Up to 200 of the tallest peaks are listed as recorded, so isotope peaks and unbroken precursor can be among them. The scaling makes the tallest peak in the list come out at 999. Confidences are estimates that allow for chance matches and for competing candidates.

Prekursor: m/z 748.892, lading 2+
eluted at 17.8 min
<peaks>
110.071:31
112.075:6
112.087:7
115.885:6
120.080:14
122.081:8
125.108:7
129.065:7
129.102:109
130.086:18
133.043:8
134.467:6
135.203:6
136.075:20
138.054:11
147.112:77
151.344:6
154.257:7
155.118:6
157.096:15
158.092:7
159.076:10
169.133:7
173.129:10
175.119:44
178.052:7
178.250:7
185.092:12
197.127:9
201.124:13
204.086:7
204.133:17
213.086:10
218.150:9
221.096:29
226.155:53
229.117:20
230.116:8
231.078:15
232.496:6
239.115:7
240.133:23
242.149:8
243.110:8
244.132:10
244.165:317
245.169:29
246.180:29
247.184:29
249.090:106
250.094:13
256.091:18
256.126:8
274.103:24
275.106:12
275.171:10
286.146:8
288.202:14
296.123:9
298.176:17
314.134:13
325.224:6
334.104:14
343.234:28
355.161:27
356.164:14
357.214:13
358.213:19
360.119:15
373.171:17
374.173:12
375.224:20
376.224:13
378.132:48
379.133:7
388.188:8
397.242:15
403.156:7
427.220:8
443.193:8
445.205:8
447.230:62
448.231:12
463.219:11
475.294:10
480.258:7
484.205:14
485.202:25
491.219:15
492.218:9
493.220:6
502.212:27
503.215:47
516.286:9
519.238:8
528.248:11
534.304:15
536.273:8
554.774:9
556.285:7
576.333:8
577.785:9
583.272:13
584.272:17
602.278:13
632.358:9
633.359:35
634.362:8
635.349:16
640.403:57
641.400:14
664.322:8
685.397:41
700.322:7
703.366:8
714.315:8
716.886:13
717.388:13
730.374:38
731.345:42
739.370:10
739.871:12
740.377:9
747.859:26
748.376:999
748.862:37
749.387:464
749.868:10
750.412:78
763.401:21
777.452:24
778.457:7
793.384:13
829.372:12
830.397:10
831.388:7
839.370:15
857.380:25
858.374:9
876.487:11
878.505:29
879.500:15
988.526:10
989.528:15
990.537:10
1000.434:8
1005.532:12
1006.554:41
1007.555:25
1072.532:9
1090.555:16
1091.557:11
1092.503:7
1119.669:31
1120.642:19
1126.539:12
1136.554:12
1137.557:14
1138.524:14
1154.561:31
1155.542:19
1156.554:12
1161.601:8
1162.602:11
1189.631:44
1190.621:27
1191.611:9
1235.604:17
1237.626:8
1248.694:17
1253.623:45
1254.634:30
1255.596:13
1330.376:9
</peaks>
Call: M[Oxidation]TEIQTHPTVVPK, probability 99%
Modified residues: oxidation on M1
Monoisotopic mass: 1495.7705 Da
Matched intensity: 33%
Bond coverage: 10 of 12
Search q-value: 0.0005
Precursor neutral mass: 1495.769 Da
Peaks accounted for: H immonium = 110.071 | y1-H2O = 129.102 | y1-NH3 = 130.086 | y1 = 147.112 | VP-CO internal = 169.133 | TV-CO internal = 173.129 | b2-CH4SO = 185.092 | VP internal = 197.127 | TV internal = 201.124 | a2 = 221.096 | y2-H2O = 226.155 | b2-H2O = 231.078 | TH internal = 239.115 | IQ internal = 242.149 | y2 = 244.165 | y2 M+1 = 245.169 | b2 = 249.090 | b2 M+1 = 250.094 | PTV internal = 298.176 | b3-CH4SO = 314.134 | y3-H2O = 325.224 | y3 = 343.234 | b3-H2O = 360.119 | b3 = 378.132 | b3 M+1 = 379.133 | PTVV internal = 397.242 | b4-CH4SO = 427.220 | a4 = 463.219 | IQTH internal = 480.258 | b4 = 491.219 | b4 M+1 = 492.218 | b9-H2O^2 = 519.238 | b9^2 = 528.248 | b10^2 = 577.785 | y6 = 640.403 | y6 M+1 = 641.400 | y7 = 777.452 | y7 M+1 = 778.457 | b7-CH4SO = 793.384 | b7-H2O = 839.370 | b7 = 857.380 | y8 = 878.505 | y9-NH3 = 989.528 | y9-NH3 M+1 = 990.537 | y9 = 1006.554 | y9 M+1 = 1007.555 | b10-CH4SO = 1090.555 | b10-CH4SO M+1 = 1091.557 | y10 = 1119.669 | b10-H2O = 1136.554 | b10-H2O M+1 = 1137.557 | b10 = 1154.561 | b11-H2O = 1235.604 | y11 = 1248.694 | b11 = 1253.623 | b11 M+1 = 1254.634

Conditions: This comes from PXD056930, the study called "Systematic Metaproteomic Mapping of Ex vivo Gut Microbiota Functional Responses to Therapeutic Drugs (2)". Sample details: organism: human gut metagenome; material: feces (ex vivo cultured gut microbiota). The protein sample was treated with trypsin for digestion. Run on Orbitrap Exploris 480, fragmented with HCD.